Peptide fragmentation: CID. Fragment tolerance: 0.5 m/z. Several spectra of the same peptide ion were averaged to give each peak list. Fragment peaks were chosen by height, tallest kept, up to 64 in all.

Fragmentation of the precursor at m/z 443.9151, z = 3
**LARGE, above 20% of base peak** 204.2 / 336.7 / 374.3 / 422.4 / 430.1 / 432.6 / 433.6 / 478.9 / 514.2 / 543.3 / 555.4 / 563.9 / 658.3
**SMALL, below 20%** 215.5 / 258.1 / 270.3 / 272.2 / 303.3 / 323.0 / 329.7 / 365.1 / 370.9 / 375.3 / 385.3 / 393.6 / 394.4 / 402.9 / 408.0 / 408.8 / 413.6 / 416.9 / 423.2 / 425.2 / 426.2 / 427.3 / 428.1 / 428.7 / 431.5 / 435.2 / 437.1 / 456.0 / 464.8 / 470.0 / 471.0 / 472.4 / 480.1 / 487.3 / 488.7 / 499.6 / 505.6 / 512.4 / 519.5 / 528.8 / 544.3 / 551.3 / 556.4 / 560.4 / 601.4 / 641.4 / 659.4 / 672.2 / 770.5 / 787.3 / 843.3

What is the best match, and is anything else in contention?
RLC[Carbamidomethyl]IEGNIAVGK 0.99

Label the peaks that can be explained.
y2 = 204.2; b2 = 270.3; b4(2+) = 272.2; y3 = 303.3; y7(2+) = 329.7; b5(2+) = 336.7; b6(2+) = 365.1; y4 = 374.3; y4+i = 375.3; y8(2+) = 394.4; b7(2+) = 422.4; b3 = 430.1; b8(2+) = 478.9; y5 = 487.3; b9(2+) = 514.2; b4 = 543.3; b4+i = 544.3; b10(2+) = 563.9; y6 = 601.4; y7 = 658.3; y7+i = 659.4; b5 = 672.2; y8 = 787.3; b7 = 843.3